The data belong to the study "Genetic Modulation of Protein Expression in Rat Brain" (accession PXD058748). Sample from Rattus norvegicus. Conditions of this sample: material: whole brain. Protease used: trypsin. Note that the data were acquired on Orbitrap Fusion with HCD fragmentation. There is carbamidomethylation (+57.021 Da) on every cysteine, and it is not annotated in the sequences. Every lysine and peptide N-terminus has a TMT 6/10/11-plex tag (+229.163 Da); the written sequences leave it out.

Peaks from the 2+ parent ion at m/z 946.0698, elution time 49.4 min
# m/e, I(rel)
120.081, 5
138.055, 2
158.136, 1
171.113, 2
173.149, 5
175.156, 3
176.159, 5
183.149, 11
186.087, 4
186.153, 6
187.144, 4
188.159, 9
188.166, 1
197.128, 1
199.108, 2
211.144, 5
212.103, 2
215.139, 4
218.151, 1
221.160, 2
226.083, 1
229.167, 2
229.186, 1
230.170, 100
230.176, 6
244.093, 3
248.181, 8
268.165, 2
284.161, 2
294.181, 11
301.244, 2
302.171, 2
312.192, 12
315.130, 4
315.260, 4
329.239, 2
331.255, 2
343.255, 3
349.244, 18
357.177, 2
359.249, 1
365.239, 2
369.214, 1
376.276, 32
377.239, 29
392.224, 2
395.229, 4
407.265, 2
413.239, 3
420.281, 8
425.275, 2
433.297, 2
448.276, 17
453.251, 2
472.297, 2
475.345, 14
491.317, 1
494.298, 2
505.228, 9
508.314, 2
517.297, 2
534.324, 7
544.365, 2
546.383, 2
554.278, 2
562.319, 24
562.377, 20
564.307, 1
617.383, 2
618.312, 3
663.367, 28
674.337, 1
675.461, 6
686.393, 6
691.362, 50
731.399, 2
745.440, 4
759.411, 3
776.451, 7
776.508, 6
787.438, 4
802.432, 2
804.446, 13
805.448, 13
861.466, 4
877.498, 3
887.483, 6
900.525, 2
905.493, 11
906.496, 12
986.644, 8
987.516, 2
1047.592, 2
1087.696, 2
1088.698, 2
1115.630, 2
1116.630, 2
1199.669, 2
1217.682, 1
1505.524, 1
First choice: FANEITPITISVK (confidence 99%)
Modified residues: only the fixed ones; Molecular formula: C82[13C]8H149N17[15N]2O24; Calculated mass: 1890.1232 Da; Mass error: +1.0 ppm; Matched intensity: 78%; Bonds covered: 11 of 12; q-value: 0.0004; Species: Rattus norvegicus; Measured neutral mass: 1890.125 Da; Residues the ladder does not order: P7-I8
Fragment assignments:
376.28  y1
475.35  y2
562.38  y3
675.46  y4
776.51  y5
986.64  y7
1087.70  y8
377.24  b1
448.28  b2
562.32  b3
691.36  b4
804.45  b5
905.49  b6
1115.63  b8
359.25  y1-NH3
544.37  y3-H2O
674.34  b4-NH3
887.48  b6-H2O
349.24  a1
420.28  a2
534.32  a3
663.37  a4
776.45  a5
877.50  a6
171.11  int(TP-CO)
183.15  int(PI-CO)
186.09  int(AN)
187.14  int(IT-CO)
197.13  int(IT-H2O)
199.11  int(TP)
211.14  int(PI)
215.14  int(IT)
226.08  int(NE-H2O)
244.09  int(NE)
284.16  int(TIS-H2O)
294.18  int(ITP-H2O)
302.17  int(TIS)
312.19  int(ITP)
315.13  int(ANE)
357.18  int(NEI)
413.24  int(TPIT)
425.28  int(ITPI)
120.08  imm. F
230.17  whole tag
805.45  b5 iso1
906.50  b6 iso1
1088.70  y8 iso1